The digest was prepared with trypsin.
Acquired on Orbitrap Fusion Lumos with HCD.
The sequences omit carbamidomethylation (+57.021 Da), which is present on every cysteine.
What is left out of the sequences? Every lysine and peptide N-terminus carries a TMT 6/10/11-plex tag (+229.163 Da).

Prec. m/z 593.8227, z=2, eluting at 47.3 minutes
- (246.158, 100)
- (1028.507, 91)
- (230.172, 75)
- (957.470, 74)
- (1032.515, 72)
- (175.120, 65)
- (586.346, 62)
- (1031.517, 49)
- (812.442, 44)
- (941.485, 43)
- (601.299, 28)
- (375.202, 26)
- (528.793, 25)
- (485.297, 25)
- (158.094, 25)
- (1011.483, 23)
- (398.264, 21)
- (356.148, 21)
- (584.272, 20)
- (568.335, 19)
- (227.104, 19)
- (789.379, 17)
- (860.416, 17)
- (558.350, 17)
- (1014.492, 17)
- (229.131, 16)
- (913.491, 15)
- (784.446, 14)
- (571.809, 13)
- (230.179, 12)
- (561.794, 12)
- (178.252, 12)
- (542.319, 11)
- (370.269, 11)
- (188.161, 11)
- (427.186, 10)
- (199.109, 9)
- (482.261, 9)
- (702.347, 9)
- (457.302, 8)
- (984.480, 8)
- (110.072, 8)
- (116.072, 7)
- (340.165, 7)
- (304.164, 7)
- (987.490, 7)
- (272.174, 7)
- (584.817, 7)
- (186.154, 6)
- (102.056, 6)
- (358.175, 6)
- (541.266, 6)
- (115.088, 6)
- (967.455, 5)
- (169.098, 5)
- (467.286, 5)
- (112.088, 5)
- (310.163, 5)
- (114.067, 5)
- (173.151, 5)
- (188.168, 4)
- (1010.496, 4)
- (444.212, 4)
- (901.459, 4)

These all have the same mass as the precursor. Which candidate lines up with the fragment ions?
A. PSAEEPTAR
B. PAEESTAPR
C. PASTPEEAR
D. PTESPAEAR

The peptide is PASTPEEAR (C). Series b and y, matched ions: 6 for A, 5 for B, 12 for C and 6 for D.

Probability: 99%
Ion assignments: imm. E at 102.056, imm. R-NH3 at 112.088, y1-NH3 at 158.094, y1 at 175.120, TP internal at 199.109, PE internal at 227.104, y2-NH3 at 229.131, intact tag at 230.172, y2 at 246.158, PEE internal at 356.148, y3-NH3 at 358.175, a2 at 370.269, y3 at 375.202, b2 at 398.264, PEEA internal at 427.186, a3 at 457.302, b3-H2O at 467.286, b3 at 485.297, a4 at 558.350, b4-H2O at 568.335, y5-NH3 at 584.272, parent-H2O(2+) at 584.817, b4 at 586.346, y5 at 601.299, y6 at 702.347, a6 at 784.446, y7 at 789.379, b6 at 812.442, y8 at 860.416, a7 at 913.491, b7 at 941.485